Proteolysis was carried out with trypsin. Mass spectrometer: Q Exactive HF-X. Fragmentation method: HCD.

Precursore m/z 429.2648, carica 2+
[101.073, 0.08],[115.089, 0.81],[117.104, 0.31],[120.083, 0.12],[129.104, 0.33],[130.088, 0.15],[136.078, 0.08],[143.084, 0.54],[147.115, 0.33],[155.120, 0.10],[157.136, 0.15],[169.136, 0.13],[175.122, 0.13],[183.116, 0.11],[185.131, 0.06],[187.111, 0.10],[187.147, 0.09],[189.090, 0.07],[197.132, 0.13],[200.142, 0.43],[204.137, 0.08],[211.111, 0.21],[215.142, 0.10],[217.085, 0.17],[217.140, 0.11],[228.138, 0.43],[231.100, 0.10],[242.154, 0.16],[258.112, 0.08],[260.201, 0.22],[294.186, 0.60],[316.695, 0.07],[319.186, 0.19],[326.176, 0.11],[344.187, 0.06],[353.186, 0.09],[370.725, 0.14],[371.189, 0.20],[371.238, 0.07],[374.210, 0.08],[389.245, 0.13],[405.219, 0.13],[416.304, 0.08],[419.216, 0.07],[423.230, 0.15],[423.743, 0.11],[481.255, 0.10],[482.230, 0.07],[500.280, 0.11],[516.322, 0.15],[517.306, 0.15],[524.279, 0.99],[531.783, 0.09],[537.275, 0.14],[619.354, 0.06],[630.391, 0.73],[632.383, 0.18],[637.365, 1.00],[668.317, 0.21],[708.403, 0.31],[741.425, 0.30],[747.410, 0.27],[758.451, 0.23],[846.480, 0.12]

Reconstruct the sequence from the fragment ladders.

The precursor appears at m/z 429.2648 with charge 2+; its neutral mass is 856.515 Da.

y fragments, read from the C-terminus, starting with one water and one proton (19.018):
y1 147.115: +128.097 = K
y2 260.201: +113.086 = L/I
y3 389.245: +129.044 = E
y4 517.306: +128.061 = Q
y5 630.391: +113.085 = L/I
y6 758.451: +128.060 = Q
The gap from the last y ion to the whole peptide (MH+) is 99.07, which corresponds to V

The matching sequence is VQIQELK, which has a calculated mass of 856.502 Da. Telling L from I takes more than these masses.

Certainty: 0.99
Ion assignments: 630.39 [y5], 228.14 [b2], 200.14 [a2], 129.10 [y1-H2O], 147.12 [y1], 741.43 [y6-NH3], 758.45 [y6], 260.20 [y2], 211.11 [b2-NH3], 130.09 [y1-NH3], 517.31 [y4], 370.73 [y6-H2O++], 389.25 [y3], 500.28 [y4-NH3], 101.07 [immonium Q], 371.24 [y3-H2O]